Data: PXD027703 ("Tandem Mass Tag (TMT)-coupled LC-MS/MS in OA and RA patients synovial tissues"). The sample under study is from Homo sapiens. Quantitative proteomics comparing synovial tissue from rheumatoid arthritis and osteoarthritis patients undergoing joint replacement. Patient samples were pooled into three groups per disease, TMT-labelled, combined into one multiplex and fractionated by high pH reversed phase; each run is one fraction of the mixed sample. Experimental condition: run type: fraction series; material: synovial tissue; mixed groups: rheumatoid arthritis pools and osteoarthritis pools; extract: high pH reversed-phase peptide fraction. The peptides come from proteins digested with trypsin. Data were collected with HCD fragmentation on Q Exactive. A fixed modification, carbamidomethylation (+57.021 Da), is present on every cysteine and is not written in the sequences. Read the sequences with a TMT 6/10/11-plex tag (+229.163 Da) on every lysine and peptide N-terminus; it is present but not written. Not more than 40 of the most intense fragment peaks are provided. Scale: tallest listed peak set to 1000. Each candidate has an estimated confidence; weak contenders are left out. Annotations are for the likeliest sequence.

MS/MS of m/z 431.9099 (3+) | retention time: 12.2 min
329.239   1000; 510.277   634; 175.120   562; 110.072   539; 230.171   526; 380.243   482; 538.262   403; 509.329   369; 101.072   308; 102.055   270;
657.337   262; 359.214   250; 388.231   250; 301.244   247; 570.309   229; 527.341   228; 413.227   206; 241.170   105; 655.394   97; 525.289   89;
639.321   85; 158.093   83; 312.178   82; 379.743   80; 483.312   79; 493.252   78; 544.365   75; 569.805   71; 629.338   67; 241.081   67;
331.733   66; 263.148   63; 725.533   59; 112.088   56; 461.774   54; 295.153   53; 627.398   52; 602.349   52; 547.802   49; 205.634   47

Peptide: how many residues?
9 residues long.

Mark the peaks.
  101.072 immonium Q
  102.055 immonium E
  110.072 immonium H
  112.088 immonium R-NH3
  158.093 y1-NH3
  175.120 y1
  230.171 whole tag
  295.153 y2-NH3
  301.244 a1
  312.178 y2
  329.239 b1
  413.227 y3
  493.252 y4-NH3
  509.329 b3-H2O
  510.277 y4
  527.341 b3
  639.321 y5
  655.394 b4

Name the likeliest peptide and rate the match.
VPTQEPTHR, 0.99

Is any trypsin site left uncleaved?
None.